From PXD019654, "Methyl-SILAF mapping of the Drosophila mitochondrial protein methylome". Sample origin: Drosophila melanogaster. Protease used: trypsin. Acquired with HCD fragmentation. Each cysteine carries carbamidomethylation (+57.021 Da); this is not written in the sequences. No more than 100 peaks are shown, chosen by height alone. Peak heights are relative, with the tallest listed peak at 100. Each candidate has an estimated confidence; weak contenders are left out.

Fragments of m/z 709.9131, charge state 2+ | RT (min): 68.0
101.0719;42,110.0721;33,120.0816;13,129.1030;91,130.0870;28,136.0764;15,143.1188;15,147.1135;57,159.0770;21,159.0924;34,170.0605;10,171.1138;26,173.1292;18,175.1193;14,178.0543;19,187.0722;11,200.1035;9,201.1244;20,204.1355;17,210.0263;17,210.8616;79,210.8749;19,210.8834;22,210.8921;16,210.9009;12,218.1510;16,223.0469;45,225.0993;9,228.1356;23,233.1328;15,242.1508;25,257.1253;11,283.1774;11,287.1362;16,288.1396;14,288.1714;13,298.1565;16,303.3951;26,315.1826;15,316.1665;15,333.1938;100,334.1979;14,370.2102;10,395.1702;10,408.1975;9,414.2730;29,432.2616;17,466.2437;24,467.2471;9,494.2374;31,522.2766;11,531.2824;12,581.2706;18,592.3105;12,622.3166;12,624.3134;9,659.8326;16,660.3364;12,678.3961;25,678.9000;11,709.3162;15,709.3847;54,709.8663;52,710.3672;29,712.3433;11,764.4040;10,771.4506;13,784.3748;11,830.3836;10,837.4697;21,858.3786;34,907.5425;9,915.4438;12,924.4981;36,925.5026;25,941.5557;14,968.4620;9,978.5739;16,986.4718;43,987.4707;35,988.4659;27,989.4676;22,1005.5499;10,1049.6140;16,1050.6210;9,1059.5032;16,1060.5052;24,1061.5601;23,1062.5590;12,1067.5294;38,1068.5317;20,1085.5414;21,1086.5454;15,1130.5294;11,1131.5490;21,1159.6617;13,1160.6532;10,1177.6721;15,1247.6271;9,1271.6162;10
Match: IQQAASLHGVPVAK
Conf.: 99%
Modifications: none
Monoisotopic mass: 1417.8041 Da
Error: +5.3 ppm
Bonds covered: 7 of 13
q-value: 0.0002
From protein: Methionine--tRNA ligase, mitochondrial (MetRS-m, Q9VFL5)
Residues: 73-86
Peak identities:
ion	m/z
y1 +K	147.11
y2 +A	218.15
y4 +PV	414.27
y9	907.54
y10 +A	978.57
y11 +A	1049.61
y12 +Q	1177.67
b2 +IQ	242.15
b3 +Q	370.21
b10	1005.55
y1-H2O	129.10
y1-NH3	130.09
y2-NH3	201.12
y12-H2O	1159.66
Q immonium	101.07
H immonium	110.07
y11+i	1050.62